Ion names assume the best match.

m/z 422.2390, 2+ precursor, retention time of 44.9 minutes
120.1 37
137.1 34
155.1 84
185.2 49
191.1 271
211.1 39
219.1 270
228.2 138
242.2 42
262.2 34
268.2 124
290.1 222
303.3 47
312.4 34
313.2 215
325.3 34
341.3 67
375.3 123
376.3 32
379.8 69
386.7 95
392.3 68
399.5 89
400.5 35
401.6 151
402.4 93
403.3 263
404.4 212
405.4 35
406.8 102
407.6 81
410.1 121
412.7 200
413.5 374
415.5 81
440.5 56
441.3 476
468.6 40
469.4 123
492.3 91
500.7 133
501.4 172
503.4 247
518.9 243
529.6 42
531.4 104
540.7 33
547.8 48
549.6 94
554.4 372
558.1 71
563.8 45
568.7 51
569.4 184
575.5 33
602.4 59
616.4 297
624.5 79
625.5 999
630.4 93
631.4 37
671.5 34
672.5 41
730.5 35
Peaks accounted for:
m/z 120.1: imm. F
m/z 185.2: y1
m/z 191.1: a2
m/z 219.1: b2
m/z 242.2: y2
m/z 262.2: a3
m/z 290.1: b3
m/z 313.2: y3
m/z 375.3: a4
m/z 403.3: b4
m/z 413.5: precursor-H2O^2
m/z 441.3: y4
m/z 503.4: a5
m/z 531.4: b5
m/z 554.4: y5
m/z 602.4: b6
m/z 625.5: y6
Plausible peptides: {"AFAIQAGR[Label:13C(6)15N(4)]": "99%"}
Elemental formula: C31[13C]6H60N8[15N]4O10 | Calculated monoisotopic mass: 842.4638 Da | Error: -0.4 ppm | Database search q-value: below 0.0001 | Protein match: Ribonuclease Y (rny, A6QGI5) | Order taken from the database: A1-F2

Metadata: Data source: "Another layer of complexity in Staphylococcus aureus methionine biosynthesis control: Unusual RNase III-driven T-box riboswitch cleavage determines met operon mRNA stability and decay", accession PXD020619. Biological source: Staphylococcus aureus subsp. aureus str. Newman. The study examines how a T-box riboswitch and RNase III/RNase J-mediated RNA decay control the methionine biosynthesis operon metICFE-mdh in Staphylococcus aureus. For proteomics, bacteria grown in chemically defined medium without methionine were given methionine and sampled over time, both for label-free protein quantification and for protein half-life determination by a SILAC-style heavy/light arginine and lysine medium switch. The proteins were cleaved with trypsin. The fragments were produced by CID. Fragment masses are of low resolution, good to about 0.5 m/z.